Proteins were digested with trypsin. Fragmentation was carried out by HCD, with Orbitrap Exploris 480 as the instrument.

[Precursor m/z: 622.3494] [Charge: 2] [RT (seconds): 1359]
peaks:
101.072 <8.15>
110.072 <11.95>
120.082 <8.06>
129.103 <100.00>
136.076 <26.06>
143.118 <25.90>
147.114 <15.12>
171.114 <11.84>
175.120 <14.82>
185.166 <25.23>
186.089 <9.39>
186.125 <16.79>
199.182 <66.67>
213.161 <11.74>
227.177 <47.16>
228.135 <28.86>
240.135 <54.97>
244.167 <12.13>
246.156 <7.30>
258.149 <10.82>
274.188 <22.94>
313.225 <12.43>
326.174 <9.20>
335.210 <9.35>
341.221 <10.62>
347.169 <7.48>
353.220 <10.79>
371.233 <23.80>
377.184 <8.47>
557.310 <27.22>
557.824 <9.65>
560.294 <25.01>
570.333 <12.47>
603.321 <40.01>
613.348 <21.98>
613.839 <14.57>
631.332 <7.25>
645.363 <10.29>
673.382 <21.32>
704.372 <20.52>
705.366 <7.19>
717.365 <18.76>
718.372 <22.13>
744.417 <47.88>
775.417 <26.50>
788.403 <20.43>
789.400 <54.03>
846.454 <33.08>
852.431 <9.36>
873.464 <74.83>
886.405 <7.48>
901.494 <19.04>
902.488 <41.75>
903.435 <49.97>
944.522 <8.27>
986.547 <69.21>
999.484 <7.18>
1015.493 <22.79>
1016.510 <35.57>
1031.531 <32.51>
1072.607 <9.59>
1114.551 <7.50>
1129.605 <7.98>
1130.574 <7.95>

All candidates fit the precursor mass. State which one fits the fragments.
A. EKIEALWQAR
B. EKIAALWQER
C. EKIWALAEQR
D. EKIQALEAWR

A = EKIEALWQAR. Matched b and y ions per candidate: 10 for A, 6 for B, 7 for C and 7 for D.

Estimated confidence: 0.99
Annotated peaks:
101.072 immonium Q
175.120 y1
240.135 b2-H2O
246.156 y2
258.149 b2
353.220 b3-H2O
371.233 b3
557.824 y9++
560.294 y4
613.348 parent-H2O++
613.839 parent-NH3++
673.382 y5
744.417 y6
873.464 y7
986.547 y8
Looks chimeric with: GIGILASNGGNIR [z=2] - b2 171.114, b3 228.135, b4 341.221, y7 717.365, y8 788.403, y9 901.494